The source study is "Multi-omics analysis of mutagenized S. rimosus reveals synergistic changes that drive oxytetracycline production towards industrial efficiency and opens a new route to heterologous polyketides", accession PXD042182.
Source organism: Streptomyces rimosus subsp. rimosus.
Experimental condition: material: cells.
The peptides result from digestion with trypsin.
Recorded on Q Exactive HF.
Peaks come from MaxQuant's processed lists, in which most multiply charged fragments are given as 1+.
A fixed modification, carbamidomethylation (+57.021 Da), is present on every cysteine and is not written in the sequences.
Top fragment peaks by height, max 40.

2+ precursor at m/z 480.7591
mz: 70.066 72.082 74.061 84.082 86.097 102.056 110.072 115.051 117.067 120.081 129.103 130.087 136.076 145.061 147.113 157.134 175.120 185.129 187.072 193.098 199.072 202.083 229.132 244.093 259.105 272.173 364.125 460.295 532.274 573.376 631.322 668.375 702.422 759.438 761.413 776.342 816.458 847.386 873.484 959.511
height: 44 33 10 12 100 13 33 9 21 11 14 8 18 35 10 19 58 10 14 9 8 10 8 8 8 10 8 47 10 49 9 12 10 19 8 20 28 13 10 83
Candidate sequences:
* SGGGELSVVR	99%
Modifications: none | Formula: C39H69N13O15 | Calculated monoisotopic mass: 959.5036 Da | Precursor error: +0.0 ppm | Share of listed intensity explained: 55% | Bonds covered: 7 of 9 | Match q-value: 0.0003 | Source protein: Stress response protein SCP2 (yceC1, A0ABY3YVC0) | Residues: 16-25 | Species: Streptomyces rimosus | Order taken from the database: S7-V9
Peak annotations: y1 (175.12); y4 (460.30); y5 (573.38); y6 (702.42); y7 (759.44); y8 (816.46); y9 (873.48); b2 (145.06); b3 (202.08); b4 (259.11); a2 (117.07); int. GG (115.05); int. GE (187.07); int. GGE (244.09); imm(V) (72.08); imm(L/I) (86.10); imm(E) (102.06)